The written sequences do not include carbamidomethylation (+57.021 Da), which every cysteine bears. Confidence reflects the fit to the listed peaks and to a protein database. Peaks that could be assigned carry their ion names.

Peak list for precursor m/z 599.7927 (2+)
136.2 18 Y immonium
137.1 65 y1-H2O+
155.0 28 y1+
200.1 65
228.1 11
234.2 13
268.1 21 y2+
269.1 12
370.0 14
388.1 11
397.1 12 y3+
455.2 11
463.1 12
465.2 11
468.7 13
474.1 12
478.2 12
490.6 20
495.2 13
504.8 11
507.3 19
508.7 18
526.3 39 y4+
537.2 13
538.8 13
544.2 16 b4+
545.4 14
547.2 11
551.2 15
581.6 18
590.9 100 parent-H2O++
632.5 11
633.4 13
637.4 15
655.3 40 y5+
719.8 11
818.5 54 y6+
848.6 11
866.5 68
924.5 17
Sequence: EDK(+8)YEEEIK(+8) [high]
Chemical formula: C39[13C]12H79N7[15N]4O21
Mass error: -2.3 ppm
Backbone bonds with an ion: 6 of 8
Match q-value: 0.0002
Observed mass: 1197.571 Da

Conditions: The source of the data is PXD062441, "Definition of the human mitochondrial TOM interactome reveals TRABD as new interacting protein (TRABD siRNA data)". Taxonomy: Homo sapiens. Sample conditions: strain: HEK293 Flp-In T-REx; material: whole cell lysate; medium: SILAC DMEM high glucose with 10% dialyzed FBS; time: 72 h after siRNA transfection; silac mix: TRABD siRNA versus non-targeting siRNA. Digestion enzyme: trypsin. Peptides were fragmented with HCD and the spectra were recorded on Orbitrap Ascend. Fragment m/z values are accurate only to about 0.5.